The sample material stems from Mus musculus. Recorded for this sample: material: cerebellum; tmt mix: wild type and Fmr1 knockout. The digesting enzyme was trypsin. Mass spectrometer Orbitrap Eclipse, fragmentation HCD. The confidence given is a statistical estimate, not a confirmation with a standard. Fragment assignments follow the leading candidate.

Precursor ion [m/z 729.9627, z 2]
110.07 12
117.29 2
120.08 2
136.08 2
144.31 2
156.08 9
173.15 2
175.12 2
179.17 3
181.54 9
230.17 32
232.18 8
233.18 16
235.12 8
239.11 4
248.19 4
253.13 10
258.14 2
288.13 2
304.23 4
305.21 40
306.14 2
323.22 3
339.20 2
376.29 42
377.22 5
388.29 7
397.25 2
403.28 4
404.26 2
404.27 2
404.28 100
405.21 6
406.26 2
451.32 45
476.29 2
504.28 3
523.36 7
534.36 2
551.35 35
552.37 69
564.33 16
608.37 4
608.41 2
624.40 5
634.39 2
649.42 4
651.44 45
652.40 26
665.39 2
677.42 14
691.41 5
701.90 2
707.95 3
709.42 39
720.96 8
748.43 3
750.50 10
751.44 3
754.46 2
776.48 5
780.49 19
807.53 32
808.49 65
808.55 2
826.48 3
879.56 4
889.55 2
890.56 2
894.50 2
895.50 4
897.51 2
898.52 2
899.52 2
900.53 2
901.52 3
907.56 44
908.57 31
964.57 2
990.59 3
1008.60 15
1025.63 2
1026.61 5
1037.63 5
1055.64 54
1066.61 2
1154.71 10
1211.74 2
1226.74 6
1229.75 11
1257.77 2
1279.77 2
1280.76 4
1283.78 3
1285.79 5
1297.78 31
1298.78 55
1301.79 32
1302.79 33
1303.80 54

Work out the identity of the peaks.
120.08: imm(F)
258.14: TGV internal
288.13: FTG-H2O internal
305.21: whole tag
306.14: FTG internal
376.29: a1
404.27: y5^2
404.28: b1
405.21: FTGV internal
451.32: y1
523.36: a2
534.36: y2-H2O
551.35: b2
552.37: y2
624.40: a3
634.39: b3-H2O
651.44: y3
652.40: b3
691.41: b4-H2O
709.42: b4
720.96: prec-H2O^2
750.50: y4
780.49: a5
807.53: y5
808.49: b5
879.56: a6
889.55: b6-H2O
890.56: y6-H2O
907.56: b6
908.57: y6
990.59: b7-H2O
1008.60: b7
1037.63: y7-H2O
1055.64: y7

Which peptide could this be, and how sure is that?
[+304.2071]-VFTGVVTK[+304.2071]
Estimated confidence: 99%

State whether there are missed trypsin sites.
None.

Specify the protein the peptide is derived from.
Cell division cycle and apoptosis regulator protein 1 (Ccar1, Q8CH18), residues 146 to 153.

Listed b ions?
b1, b2, b3, b4, b5, b6 and b7.

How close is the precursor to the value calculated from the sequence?
The calculated m/z equals 729.9624; accordingly, the error equals +0.4 ppm.